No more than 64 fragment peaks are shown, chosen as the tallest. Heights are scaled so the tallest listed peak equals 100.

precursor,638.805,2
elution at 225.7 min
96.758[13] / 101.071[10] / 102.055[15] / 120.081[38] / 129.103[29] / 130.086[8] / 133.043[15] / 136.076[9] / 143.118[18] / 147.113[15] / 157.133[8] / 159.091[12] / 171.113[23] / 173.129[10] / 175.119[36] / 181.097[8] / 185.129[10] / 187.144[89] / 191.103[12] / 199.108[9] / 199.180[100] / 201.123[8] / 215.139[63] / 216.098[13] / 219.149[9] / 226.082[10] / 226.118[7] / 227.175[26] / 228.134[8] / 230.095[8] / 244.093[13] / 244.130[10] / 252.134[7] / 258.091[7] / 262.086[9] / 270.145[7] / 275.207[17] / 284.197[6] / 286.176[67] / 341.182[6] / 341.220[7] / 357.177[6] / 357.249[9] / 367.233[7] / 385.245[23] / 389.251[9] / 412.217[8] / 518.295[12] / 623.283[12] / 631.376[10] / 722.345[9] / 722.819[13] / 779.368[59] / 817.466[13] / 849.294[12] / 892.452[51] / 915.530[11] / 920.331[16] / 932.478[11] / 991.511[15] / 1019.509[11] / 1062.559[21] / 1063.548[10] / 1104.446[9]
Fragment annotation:
102.06 → immonium E
133.04 → a1
159.09 → immonium W
175.12 → y1
230.10 → a2
258.09 → b2
389.25 → y3
518.30 → y4
631.38 → y5
817.47 → y6
932.48 → y7
1019.51 → y8
Interpretation: C(cam)PSDWLETLR
Chance of being right: 90%
Elemental formula: C55H85N15O18S | Theoretical neutral mass: 1275.5918 Da | Matched intensity: 14% | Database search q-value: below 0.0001 | Order not fixed by the main ion series: C1-P2, T8-L9
Apparently also in the isolation window: TIAVIGVGEFDR (2+, m/z 638.85): b2 215.14, b3 286.18, b4 385.25, y5 623.28, y6 722.35, y7 779.37, y8 892.45, y10 1062.56

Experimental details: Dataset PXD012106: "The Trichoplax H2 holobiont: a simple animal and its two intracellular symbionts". The origin of the sample is Trichoplax sp. H2. The sample: material: whole animals. Digested with trypsin. Instrument: Q Exactive, HCD.